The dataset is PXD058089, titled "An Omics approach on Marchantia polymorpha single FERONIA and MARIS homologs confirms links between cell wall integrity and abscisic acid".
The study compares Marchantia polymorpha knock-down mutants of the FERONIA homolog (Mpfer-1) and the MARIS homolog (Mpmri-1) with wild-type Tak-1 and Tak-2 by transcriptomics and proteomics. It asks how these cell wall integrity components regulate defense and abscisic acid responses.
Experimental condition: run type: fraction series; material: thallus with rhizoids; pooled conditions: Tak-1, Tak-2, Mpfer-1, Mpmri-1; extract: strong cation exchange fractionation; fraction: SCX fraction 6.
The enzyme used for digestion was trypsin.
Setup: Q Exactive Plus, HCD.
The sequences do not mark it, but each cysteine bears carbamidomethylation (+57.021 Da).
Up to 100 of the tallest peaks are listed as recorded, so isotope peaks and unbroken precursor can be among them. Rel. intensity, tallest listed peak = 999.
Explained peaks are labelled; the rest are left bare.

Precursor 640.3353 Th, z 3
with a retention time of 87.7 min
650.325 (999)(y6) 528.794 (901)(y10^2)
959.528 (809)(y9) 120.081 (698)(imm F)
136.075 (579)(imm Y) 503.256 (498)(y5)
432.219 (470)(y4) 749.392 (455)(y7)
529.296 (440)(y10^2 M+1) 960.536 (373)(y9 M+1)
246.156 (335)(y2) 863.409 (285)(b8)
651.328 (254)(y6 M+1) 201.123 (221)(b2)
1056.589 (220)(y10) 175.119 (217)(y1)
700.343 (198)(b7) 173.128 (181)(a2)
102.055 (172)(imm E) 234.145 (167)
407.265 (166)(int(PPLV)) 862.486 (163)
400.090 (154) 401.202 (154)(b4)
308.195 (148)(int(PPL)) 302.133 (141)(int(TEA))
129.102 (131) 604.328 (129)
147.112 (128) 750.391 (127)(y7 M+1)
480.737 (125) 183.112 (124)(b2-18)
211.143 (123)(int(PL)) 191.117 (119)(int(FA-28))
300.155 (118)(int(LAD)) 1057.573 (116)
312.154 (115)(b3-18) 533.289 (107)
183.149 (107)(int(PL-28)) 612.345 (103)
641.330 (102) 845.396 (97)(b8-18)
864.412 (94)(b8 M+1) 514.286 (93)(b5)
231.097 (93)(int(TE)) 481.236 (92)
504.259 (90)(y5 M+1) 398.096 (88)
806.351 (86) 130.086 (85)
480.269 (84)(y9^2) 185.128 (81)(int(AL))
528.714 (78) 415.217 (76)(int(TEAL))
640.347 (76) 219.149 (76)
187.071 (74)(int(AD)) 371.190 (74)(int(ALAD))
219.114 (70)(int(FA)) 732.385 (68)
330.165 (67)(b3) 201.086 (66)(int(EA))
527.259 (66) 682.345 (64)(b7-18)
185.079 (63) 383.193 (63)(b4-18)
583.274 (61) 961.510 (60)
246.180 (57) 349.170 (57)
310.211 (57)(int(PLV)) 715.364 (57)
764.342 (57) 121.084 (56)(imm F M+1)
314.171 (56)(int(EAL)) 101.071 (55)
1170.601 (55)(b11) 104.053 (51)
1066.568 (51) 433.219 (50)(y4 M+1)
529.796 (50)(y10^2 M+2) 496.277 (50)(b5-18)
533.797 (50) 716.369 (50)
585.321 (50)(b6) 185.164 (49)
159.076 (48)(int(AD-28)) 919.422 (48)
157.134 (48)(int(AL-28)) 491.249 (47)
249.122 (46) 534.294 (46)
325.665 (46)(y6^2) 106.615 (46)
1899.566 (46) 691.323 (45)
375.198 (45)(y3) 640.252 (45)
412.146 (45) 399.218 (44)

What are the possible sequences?
#1 VTEALADYPPLVFAGEAR (99%)